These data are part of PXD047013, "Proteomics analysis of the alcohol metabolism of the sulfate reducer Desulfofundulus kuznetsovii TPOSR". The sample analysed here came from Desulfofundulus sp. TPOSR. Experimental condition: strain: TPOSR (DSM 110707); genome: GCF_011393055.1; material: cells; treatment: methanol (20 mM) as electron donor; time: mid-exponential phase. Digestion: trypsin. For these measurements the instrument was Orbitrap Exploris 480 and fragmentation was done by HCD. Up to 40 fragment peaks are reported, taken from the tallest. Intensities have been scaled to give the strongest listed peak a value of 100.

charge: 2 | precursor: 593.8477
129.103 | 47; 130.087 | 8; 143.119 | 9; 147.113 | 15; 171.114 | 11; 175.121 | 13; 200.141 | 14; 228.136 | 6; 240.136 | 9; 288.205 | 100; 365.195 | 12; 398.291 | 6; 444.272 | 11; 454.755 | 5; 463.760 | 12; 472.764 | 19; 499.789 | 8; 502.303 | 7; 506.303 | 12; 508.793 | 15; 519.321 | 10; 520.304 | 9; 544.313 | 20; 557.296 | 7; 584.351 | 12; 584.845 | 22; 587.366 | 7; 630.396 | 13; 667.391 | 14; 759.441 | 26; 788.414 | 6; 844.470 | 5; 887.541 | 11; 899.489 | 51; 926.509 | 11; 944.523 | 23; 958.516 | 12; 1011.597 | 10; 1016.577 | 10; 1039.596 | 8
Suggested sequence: VAEKEKVDIR
Confidence: confident
Lower-ranked matches: none found
Formula: C51H91N15O17
Theoretical neutral mass: 1185.6717 Da
Cleavages seen: 8 of 9
Observed mass: 1185.681 Da
Peak identities: y2 288.205, b8 899.489, y6 759.441, p-H2O^2 584.845, y9^2 544.313, y8^2 508.793, y5 630.396, y1 175.121, b2 171.114, y7 887.541, y7^2 444.272, y8 1016.577, a2 143.119, y8-H2O^2 499.789, b5 557.296, y4 502.303